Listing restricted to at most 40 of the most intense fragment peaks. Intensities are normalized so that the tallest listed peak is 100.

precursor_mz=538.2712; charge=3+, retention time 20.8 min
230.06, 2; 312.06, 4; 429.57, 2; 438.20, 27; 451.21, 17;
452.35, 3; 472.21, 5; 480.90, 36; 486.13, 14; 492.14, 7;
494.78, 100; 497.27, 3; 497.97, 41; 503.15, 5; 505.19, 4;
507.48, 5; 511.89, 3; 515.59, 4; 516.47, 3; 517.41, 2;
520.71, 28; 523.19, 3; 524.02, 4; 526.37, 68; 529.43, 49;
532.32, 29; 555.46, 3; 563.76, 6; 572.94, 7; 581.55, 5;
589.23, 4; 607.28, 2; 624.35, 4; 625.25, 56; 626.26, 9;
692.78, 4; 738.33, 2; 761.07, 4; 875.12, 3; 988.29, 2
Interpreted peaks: 451.21: y1; 625.25: y3; 738.33: y4; 624.35: y8++; 692.78: y9++; 503.15: b4; 761.07: b6; 875.12: b7; 438.20: b7++; 988.29: b8; 494.78: b8++; 529.43: b9-H2O++; 532.32: parent-H2O+++; 452.35: y1 13C; 626.26: y3 13C
Candidate peptides:
  NNHHEENISSK(+304.21), 0.99
Mods: a TMTpro tag on K11 | Molecular formula: C60[13C]7H106N20[15N]2O24 | Monoisotopic mass: 1611.7926 Da | Precursor error: -0.5 ppm | Share of listed intensity explained: 54% | Cleavages seen: 7 of 10 | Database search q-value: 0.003 | Protein match: Spectrin alpha chain, non-erythrocytic 1 (SPTAN1, Q13813) | Position in protein: 1940-1950 | Species: Homo sapiens | Precursor neutral mass: 1611.792 Da | Residues whose order the peaks leave open: none

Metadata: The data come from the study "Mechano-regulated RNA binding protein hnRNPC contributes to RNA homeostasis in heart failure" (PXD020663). The sample analysed here came from Homo sapiens. The digest was prepared with trypsin. MS/MS on Orbitrap Fusion Lumos, fragmentation by CID. Fragment masses are of low resolution, good to about 0.5 m/z.